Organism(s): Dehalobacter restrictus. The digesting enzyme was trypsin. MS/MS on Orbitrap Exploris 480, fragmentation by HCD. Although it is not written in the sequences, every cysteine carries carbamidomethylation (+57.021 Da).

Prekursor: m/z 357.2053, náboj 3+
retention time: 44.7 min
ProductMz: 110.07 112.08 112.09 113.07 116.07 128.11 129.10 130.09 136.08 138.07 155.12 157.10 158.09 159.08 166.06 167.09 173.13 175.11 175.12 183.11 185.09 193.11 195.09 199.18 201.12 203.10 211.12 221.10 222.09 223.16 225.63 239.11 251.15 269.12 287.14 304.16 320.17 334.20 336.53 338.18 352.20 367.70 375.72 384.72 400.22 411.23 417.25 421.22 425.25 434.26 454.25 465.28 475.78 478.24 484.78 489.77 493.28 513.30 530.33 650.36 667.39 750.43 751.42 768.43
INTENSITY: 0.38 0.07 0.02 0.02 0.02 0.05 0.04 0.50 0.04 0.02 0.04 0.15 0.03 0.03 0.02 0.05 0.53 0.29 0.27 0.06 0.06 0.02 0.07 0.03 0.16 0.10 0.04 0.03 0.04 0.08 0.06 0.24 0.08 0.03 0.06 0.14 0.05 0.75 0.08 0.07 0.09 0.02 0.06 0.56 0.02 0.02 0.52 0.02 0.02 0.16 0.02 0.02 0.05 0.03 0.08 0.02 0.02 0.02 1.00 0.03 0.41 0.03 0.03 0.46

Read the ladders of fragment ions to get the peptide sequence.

Given a precursor m/z of 357.2053 and a charge of 3+, the neutral mass equals 1068.594 Da.

Here is the y series, read from the C-terminus and starting from water plus a proton (19.018):
y1 175.12: +156.10 = R
y2 304.16: +129.04 = E
y3 417.25: +113.09 = L/I
y4 530.33: +113.08 = L/I
y5 667.39: +137.06 = H
y6 768.43: +101.04 = T
Subtracting the last y ion from MH+: 301.17 = a stretch of undetermined residues

Reading, N- to C-terminus: {301.17}THLLER (unresolved stretches are given as masses). L is written for L/I.

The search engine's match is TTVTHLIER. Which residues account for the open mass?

TTV weighs 301.164, for the gap of 301.17.
Total: 1068.593 Da calculated, 1068.594 Da from the precursor.

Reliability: 0.99
Peaks accounted for: 110.07 [immonium H]; 112.09 [immonium R-NH3]; 158.09 [y1-NH3]; 173.13 [internal TV-CO]; 175.11 [a2]; 175.12 [y1]; 183.11 [internal TV-H2O]; 185.09 [b2-H2O]; 201.12 [internal TV]; 203.10 [b2]; 211.12 [internal TH-CO]; 221.10 [internal TH-H2O]; 223.16 [internal HL-CO]; 239.11 [internal TH]; 251.15 [internal HL]; 287.14 [y2-NH3]; 304.16 [y2]; 320.17 [internal VTH-H2O]; 334.20 [y5++]; 338.18 [internal VTH]; 352.20 [internal THL]; 375.72 [y6-H2O++]; 384.72 [y6++]; 400.22 [y3-NH3]; 417.25 [y3]; 425.25 [y7-H2O++]; 434.26 [y7++]; 465.28 [internal THLI]; 475.78 [y8-H2O++]; 484.78 [y8++]; 493.28 [internal HLIE]; 513.30 [y4-NH3]; 530.33 [y4]; 650.36 [y5-NH3]; 667.39 [y5]; 750.43 [y6-H2O]; 751.42 [y6-NH3]; 768.43 [y6]